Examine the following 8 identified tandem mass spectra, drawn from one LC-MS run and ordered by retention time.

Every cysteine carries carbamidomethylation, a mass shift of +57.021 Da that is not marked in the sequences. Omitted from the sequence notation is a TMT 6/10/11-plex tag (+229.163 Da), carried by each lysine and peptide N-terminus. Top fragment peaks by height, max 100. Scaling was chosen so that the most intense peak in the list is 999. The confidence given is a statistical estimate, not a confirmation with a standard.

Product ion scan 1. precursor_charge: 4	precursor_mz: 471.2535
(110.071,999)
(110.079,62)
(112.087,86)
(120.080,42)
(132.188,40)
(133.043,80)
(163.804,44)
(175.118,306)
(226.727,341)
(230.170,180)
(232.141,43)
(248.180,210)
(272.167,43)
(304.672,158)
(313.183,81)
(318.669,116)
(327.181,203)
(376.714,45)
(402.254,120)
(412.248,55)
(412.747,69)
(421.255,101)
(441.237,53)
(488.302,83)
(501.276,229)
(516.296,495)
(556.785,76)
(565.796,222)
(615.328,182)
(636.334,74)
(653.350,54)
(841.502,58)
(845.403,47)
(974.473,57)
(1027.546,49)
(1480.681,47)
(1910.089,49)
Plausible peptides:
- ATNHVECPPKDR	99%
Modifications: only the fixed ones; Mass error: -4.4 ppm; Order not fixed by the main ion series: A1-T2, P8-D11
Ions assigned: imm(H) = 110.07 | imm(R-NH3) = 112.09 | imm(C(cam)) = 133.04 | y1 = 175.12 | intact tag = 230.17 | b4-NH3(2+) = 318.67 | b4(2+) = 327.18 | b5(2+) = 376.71 | b2 = 402.25 | y5-H2O(2+) = 412.25 | y5-NH3(2+) = 412.75 | y5(2+) = 421.26 | b6(2+) = 441.24 | a3 = 488.30 | y6(2+) = 501.28 | b3 = 516.30 | y7-H2O(2+) = 556.79 | y7(2+) = 565.80 | y8(2+) = 615.33 | b4-NH3 = 636.33 | b4 = 653.35 | y5 = 841.50

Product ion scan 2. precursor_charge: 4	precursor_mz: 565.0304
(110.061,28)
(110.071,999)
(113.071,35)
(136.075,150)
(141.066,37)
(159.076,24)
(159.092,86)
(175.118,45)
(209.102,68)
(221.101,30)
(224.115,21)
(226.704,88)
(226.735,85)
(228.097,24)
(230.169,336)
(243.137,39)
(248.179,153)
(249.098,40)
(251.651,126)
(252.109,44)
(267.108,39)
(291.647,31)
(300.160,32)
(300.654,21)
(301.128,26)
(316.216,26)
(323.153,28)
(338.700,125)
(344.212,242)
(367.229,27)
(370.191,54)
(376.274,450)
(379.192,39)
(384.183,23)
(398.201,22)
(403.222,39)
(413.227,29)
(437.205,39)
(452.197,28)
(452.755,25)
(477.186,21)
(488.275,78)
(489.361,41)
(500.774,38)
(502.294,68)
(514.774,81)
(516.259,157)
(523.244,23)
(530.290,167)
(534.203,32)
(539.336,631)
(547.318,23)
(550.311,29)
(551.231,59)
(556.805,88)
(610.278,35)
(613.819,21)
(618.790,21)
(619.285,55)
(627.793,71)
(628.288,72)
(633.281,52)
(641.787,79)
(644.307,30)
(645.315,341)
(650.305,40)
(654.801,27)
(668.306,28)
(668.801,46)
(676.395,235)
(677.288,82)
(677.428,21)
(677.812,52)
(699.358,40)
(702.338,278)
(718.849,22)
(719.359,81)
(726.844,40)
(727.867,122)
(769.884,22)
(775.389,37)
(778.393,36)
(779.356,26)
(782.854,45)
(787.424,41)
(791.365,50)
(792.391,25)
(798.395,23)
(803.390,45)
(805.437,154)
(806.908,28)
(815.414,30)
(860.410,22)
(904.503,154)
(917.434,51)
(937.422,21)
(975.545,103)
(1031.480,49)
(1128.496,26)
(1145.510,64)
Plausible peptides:
- NWDGTGGNNHAVEHYK	99%
Modifications: only the fixed ones; Mass error: -6.8 ppm; Order not fixed by the main ion series: none
Ions assigned: imm(H) = 110.07 | imm(Y) = 136.08 | int. GT-H2O = 141.07 | int. GT = 159.08 | imm(W) = 159.09 | int. HA = 209.10 | int. NH-CO = 224.12 | intact tag = 230.17 | int. EH-H2O = 249.10 | int. NH = 252.11 | int. EH = 267.11 | int. HY = 301.13 | a1 = 316.22 | y3(2+) = 338.70 | b1 = 344.21 | y1 = 376.27 | y4(2+) = 403.22 | y5(2+) = 452.76 | y6(2+) = 488.28 | a2 = 502.29 | b2 = 530.29 | y2 = 539.34 | y7(2+) = 556.81 | y8(2+) = 613.82 | b3-NH3 = 628.29 | b10-NH3(2+) = 633.28 | b10(2+) = 641.79 | b3 = 645.32 | b11-H2O(2+) = 668.31 | b11-NH3(2+) = 668.80 | y3 = 676.40 | y10(2+) = 699.36 | b4 = 702.34 | y11-NH3(2+) = 719.36 | b12(2+) = 726.84 | y11(2+) = 727.87 | y12-NH3(2+) = 769.88 | a5 = 775.39 | y12(2+) = 778.39 | b13-NH3(2+) = 782.85 | y4-H2O = 787.42 | b13(2+) = 791.37 | y13-NH3(2+) = 798.40 | b5 = 803.39 | y4 = 805.44 | y13(2+) = 806.91 | b6 = 860.41 | y5 = 904.50 | b7 = 917.43 | y6 = 975.55 | b8 = 1031.48 | b9-NH3 = 1128.50 | b9 = 1145.51

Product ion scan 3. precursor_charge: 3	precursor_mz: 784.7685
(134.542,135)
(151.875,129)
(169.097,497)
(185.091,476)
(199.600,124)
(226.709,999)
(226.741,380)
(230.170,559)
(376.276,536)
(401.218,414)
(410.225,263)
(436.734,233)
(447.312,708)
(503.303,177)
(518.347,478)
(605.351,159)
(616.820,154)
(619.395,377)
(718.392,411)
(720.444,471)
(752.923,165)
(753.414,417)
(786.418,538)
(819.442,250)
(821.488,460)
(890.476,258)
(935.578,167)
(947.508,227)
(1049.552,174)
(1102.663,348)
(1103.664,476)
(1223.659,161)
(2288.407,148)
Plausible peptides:
- TTATNTAGTTTPAITTTAAK	99%
Modifications: only the fixed ones; Mass error: -4.8 ppm; Order not fixed by the main ion series: T1-A3, T4-N5, P12-I14
Ions assigned: int. PA = 169.10 | intact tag = 230.17 | y1 = 376.28 | y2 = 447.31 | b3 = 503.30 | y3 = 518.35 | y4 = 619.40 | b5 = 718.39 | y5 = 720.44 | b6 = 819.44 | y6 = 821.49 | b7 = 890.48 | b8 = 947.51 | y9 = 1102.66 | y9 M+1 = 1103.66

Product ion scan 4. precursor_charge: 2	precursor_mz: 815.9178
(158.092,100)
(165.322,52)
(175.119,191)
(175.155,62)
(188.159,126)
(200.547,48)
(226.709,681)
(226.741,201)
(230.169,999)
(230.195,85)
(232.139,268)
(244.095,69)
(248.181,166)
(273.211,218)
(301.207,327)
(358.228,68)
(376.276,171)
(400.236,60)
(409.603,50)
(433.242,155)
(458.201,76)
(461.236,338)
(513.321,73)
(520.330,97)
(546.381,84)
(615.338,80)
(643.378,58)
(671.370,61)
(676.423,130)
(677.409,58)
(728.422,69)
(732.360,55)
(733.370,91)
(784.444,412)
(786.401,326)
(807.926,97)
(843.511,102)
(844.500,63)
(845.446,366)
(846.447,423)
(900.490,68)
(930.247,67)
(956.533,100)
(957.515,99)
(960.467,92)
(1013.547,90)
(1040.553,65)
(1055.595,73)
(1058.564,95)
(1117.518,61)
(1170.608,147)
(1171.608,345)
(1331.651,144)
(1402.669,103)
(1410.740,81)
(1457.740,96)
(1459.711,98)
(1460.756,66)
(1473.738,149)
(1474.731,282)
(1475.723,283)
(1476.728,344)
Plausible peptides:
- ACPLDLGTVNEGR	99%
Modifications: only the fixed ones; Mass error: -8.4 ppm; Order not fixed by the main ion series: P3-L4, G7-E11
Ions assigned: y1-NH3 = 158.09 | y1 = 175.12 | intact tag = 230.17 | y2 = 232.14 | a1 = 273.21 | b1 = 301.21 | a2 = 433.24 | y4-NH3 = 458.20 | b2 = 461.24 | a4 = 643.38 | b4 = 671.37 | y7 = 732.36 | b5 = 786.40 | y8 = 845.45 | y9 = 960.47 | y11 = 1170.61
Further peaks fit a co-eluting peptide: QEQLLDGVSGK, 2+, precursor 816.47. Ions: y1 = 376.28 | y3 = 520.33 | y5 = 676.42 | b4 = 728.42 | b6 = 956.53 | b7 = 1013.55

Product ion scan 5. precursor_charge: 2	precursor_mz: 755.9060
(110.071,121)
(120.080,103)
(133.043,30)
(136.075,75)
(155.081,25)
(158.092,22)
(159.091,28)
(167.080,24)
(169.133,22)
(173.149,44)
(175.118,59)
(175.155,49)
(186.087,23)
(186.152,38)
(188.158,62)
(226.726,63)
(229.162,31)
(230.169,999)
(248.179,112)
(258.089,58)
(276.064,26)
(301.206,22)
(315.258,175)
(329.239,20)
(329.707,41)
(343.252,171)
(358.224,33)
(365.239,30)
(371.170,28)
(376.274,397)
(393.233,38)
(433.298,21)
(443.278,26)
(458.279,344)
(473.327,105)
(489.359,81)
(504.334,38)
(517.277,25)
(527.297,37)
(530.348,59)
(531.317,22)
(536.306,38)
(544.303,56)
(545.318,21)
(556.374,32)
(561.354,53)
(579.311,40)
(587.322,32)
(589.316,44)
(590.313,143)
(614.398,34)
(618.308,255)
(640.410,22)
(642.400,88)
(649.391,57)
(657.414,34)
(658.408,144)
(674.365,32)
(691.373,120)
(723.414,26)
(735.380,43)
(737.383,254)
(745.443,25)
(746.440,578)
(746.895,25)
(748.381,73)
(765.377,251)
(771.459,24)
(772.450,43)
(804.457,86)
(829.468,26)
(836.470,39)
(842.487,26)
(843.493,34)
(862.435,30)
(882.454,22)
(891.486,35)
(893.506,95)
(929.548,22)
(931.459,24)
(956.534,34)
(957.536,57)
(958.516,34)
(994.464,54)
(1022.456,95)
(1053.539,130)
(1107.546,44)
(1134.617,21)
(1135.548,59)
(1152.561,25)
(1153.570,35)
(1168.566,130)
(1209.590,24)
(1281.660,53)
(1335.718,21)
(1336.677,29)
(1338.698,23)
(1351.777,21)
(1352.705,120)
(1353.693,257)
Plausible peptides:
- IDCFPCIK	99%
Modifications: only the fixed ones; Mass error: -7.6 ppm; Order not fixed by the main ion series: none
Ions assigned: imm(F) = 120.08 | imm(C(cam)) = 133.04 | intact tag = 230.17 | a1 = 315.26 | b1 = 343.25 | int. PCI = 371.17 | y1 = 376.27 | b2 = 458.28 | y2 = 489.36 | a3 = 590.31 | b3 = 618.31 | y3 = 649.39 | a4 = 737.38 | y4 = 746.44 | b4 = 765.38 | b5 = 862.44 | y5 = 893.51 | a6 = 994.46 | b6 = 1022.46 | y6 = 1053.54 | a7 = 1107.55 | b7 = 1135.55 | y7 = 1168.57
Further peaks fit a co-eluting peptide: QWFISTCGVEGNPGQK, 3+, precursor 756.06. Ions: y2 = 504.33 | b2 = 544.30 | y3 = 561.35 | y4 = 658.41 | b3 = 691.37 | y5 = 772.45 | b4 = 804.46 | y6 = 829.47 | b5 = 891.49 | y7 = 958.52 | b7 = 1152.56 | b8 = 1209.59

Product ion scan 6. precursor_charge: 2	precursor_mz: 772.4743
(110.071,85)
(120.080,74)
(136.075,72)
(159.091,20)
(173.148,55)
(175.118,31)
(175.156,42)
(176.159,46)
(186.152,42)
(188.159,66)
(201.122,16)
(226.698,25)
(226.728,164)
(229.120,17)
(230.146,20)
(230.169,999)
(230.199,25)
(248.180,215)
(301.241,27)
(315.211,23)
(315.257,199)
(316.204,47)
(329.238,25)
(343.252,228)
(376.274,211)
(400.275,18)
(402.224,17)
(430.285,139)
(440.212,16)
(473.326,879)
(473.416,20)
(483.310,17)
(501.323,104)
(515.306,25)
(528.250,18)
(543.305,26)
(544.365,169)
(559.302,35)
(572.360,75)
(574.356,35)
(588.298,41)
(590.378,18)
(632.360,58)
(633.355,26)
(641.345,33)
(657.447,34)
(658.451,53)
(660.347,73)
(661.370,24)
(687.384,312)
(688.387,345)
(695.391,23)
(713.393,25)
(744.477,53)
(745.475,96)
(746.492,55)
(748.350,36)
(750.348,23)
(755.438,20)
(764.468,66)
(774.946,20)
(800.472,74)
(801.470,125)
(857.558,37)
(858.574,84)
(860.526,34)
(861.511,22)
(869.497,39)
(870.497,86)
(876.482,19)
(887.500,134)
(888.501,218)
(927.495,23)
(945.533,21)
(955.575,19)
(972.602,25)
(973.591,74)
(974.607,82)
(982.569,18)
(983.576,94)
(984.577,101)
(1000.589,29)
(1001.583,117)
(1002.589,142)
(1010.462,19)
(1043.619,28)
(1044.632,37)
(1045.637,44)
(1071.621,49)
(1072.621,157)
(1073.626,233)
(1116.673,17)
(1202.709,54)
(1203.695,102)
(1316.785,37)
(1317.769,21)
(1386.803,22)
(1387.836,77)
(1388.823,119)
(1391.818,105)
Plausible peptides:
- ISAADLSLAPK	99%
Modifications: only the fixed ones; Mass error: -3.0 ppm; Order not fixed by the main ion series: none
Ions assigned: intact tag = 230.17 | a1 = 315.26 | b1 = 343.25 | y1 = 376.27 | b2 = 430.29 | y2 = 473.33 | b3-H2O = 483.31 | b3 = 501.32 | y3 = 544.37 | b4 = 572.36 | y4 = 657.45 | b5 = 687.38 | y5 = 744.48 | b6 = 800.47 | y6 = 857.56 | b7-H2O = 869.50 | b7 = 887.50 | b8-H2O = 982.57 | b8 = 1000.59 | y8 = 1043.62 | b9 = 1071.62

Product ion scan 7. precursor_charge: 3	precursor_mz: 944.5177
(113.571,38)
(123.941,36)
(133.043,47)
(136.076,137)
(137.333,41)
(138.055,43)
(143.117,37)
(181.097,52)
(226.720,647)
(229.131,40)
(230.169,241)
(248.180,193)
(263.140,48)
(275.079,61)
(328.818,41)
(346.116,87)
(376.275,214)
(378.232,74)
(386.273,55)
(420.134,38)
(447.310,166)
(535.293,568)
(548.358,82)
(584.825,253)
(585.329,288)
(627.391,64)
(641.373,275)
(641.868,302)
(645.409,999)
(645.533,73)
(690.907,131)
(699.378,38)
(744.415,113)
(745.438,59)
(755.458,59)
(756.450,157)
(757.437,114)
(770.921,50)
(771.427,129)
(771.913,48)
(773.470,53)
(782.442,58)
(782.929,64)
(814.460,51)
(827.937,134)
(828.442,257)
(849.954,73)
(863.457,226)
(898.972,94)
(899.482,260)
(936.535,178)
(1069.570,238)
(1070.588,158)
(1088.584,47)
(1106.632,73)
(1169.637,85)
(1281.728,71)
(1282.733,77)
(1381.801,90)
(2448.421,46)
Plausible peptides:
- RTEQPLDVLVCNAAVYQPTAK	99%
Modifications: only the fixed ones; Mass error: -3.7 ppm; Order not fixed by the main ion series: T2-Q4, P5-D7
Ions assigned: imm(C(cam)) = 133.04 | imm(Y) = 136.08 | intact tag = 230.17 | int. VY = 263.14 | int. CN = 275.08 | int. CNA = 346.12 | y1 = 376.28 | y5-H2O(2+) = 378.23 | b1 = 386.27 | y2 = 447.31 | b7(2+) = 535.29 | y3 = 548.36 | b8(2+) = 584.83 | b8(2+) M+1 = 585.33 | y4-H2O = 627.39 | b9(2+) = 641.37 | b9(2+) M+1 = 641.87 | y4 = 645.41 | b10(2+) = 690.91 | b4 = 744.42 | y5-H2O = 755.46 | y5-NH3 = 756.45 | b11(2+) = 770.92 | y5 = 773.47 | b12(2+) = 827.94 | b12(2+) M+1 = 828.44 | b13(2+) = 863.46 | b14(2+) = 898.97 | y6 = 936.54 | b7 = 1069.57 | b7 M+1 = 1070.59 | y8 = 1106.63 | b9 = 1281.73 | b9 M+1 = 1282.73

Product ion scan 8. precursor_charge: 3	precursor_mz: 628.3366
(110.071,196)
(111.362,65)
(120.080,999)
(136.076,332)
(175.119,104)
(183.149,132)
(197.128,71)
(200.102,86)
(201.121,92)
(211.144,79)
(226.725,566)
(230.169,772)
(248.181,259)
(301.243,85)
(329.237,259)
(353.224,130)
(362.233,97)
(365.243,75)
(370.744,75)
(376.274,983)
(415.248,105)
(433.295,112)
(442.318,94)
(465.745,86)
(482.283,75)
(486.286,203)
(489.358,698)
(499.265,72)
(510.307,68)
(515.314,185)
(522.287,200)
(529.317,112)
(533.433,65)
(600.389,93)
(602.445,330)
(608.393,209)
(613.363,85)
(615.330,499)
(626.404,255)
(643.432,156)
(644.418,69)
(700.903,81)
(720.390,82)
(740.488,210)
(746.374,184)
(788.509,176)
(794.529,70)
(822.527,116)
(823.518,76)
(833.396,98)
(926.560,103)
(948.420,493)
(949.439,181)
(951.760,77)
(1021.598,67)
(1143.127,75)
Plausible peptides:
- NAAEMSDFGELLK	99%
Modifications: only the fixed ones; Mass error: -1.7 ppm; Protein's organism: Arabidopsis thaliana; Order not fixed by the main ion series: N1-A2, G9-E10
Ions assigned: imm(F) = 120.08 | intact tag = 230.17 | y1 = 376.27 | b2 = 415.25 | b3 = 486.29 | y2 = 489.36 | y3 = 602.45 | b4 = 615.33 | b5 = 746.37 | y5 = 788.51 | b6 = 833.40 | b7 = 948.42 | b7 M+1 = 949.44

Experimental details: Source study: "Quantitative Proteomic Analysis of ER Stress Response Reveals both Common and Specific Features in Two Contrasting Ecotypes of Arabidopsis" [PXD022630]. The sample is from Arabidopsis thaliana. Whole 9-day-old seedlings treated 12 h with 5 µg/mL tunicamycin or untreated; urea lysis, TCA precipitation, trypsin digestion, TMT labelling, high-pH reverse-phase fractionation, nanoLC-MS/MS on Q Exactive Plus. Conditions of this sample: material: whole seedlings. Digestion: trypsin. Method used for fragmentation: HCD.